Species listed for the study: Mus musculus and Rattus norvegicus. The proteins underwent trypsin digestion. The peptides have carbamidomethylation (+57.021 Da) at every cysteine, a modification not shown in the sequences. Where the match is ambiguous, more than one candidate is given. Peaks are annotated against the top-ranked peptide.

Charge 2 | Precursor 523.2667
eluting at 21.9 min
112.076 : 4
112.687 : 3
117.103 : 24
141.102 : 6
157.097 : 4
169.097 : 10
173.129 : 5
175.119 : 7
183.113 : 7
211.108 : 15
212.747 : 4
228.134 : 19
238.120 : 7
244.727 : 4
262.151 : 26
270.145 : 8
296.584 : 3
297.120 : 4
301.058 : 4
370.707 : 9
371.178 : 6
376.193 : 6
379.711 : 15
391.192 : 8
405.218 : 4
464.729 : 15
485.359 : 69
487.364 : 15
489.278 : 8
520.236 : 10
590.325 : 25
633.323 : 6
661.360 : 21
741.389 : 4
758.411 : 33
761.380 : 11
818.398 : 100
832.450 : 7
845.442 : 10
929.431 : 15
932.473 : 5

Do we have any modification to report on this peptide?
The answer is no.

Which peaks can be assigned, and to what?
{"y_1 +R": 175.119, "y_2 +S": 262.151, "y_3 +E": 391.192, "y_4 +E": 520.236, "y_5 +L": 633.323, "y_7 +GA": 761.380, "y_8 +G": 818.398, "b_2 +VQ": 228.134, "y_9-17": 929.431, "y_9-18^2+": 464.729, "b_2-17": 211.108}

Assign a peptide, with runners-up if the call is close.
- VQGGALEESR 0.99

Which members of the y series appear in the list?
y1, y2, y3, y4, y5, y7 and y8.

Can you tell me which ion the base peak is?
The peak at m/z 818.398 is the ion y_8, which here means the last 8 residues (GGALEESR), charge 1+.